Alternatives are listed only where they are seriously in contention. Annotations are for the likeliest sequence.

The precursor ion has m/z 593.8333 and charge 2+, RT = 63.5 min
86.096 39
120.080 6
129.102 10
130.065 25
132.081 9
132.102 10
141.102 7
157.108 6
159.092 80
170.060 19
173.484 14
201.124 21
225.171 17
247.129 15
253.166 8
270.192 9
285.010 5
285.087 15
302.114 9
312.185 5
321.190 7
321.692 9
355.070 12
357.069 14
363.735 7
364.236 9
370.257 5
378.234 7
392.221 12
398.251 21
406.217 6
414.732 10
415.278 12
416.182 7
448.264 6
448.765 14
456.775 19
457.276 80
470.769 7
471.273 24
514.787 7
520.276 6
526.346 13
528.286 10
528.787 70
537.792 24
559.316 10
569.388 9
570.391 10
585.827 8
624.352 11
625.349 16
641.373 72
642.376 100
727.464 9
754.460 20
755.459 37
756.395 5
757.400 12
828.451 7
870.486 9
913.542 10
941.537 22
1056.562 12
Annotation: Imm-W 159.092 | b5 641.373 | Imm-L/I 86.096 | b3 398.251 | b6 754.460 | y2 247.129 | b4 526.346 | b5-NH3 624.352 | b8(2+) 528.286 | y1 132.102 | b2 270.192 | b2-NH3 253.166 | b7(2+) 470.769 | b5(2+) 321.190 | b5-H2O(2+) 312.185 | a3 370.257
Best candidate: RLQKDIWDI - 99%
Elemental formula: C54H87N15O15 | Error: +1.2 ppm | Matched intensity: 30% | Cleavages seen: 7 of 8

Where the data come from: Taxon: Homo sapiens. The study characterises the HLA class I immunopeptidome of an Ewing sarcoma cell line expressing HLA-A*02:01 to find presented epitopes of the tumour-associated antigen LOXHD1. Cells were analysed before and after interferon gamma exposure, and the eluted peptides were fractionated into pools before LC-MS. Conditions of this sample: run type: fraction series; strain: SK-N-MC expressing HLA-A*02:01; material: cells; health: Ewing sarcoma; treatment: interferon gamma; dose: 100 IU/mL; time: 24 h; extract: HLA class I peptides (bb7.2 immunoprecipitation); fraction: 6. The spectra come from peptides that were not subjected to protease digestion. MS2 spectra: HCD, acquired on Orbitrap Fusion.